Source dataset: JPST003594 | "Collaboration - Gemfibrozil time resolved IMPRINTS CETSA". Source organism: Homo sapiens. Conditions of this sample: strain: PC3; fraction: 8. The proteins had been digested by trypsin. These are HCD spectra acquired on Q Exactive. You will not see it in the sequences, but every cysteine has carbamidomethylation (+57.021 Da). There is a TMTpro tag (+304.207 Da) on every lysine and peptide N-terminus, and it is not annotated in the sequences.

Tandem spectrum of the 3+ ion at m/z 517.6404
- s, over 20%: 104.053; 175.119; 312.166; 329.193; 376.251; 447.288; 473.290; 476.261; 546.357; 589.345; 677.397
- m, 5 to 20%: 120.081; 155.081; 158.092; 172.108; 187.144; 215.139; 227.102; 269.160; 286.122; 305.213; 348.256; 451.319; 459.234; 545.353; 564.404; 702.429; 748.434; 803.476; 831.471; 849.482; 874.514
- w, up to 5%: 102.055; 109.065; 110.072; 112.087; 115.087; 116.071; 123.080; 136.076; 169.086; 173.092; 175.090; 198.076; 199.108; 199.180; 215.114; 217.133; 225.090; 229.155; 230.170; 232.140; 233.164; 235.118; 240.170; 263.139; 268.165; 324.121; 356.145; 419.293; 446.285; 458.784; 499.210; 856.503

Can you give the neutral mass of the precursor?
Computed: 1549.899 Da. Method: (m/z − 1.00728) × 3.

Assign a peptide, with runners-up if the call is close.
AAVMATLLFPGR
Confidence: almost certain, 99%
Other contenders: n/a

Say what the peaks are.
104.05 [M immonium], 112.09 [R-NH3 immonium], 120.08 [F immonium], 155.08 [int PG], 158.09 [y1-NH3], 173.09 [int AT], 175.12 [y1], 187.14 [int TL-CO], 215.11 [y2-NH3], 215.14 [int TL], 232.14 [y2], 305.21 [cleaved tag], 312.17 [y3-NH3], 329.19 [y3], 348.26 [a1], 376.25 [b1], 419.29 [a2], 447.29 [b2], 459.23 [y4-NH3], 476.26 [y4], 546.36 [b3], 589.35 [y5], 677.40 [b4], 702.43 [y6], 748.43 [b5], 803.48 [y7], 831.47 [b6-H2O], 849.48 [b6], 856.50 [y8-H2O], 874.51 [y8]